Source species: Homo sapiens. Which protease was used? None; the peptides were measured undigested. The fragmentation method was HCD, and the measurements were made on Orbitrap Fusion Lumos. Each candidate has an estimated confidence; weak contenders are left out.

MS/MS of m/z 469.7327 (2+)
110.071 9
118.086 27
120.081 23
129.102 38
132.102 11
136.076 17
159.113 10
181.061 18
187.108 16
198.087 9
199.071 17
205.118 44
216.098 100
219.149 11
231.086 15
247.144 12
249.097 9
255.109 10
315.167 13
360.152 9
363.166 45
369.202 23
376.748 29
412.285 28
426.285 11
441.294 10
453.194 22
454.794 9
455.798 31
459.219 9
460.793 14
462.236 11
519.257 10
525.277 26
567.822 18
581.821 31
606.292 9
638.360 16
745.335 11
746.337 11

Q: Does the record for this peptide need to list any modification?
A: No, none.

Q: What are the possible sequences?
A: SQFVGSQSV 99%

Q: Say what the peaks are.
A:
118.09	y1
205.12	y2
216.10	b2
363.17	b3
462.24	b4
519.26	b5
606.29	b6
187.11	y2-H2O
315.17	y3-H2O
459.22	y5-H2O
198.09	b2-H2O
199.07	b2-NH3
219.15	int(FV-CO)
247.14	int(FV)
360.15	int(GSQS)
120.08	imm. F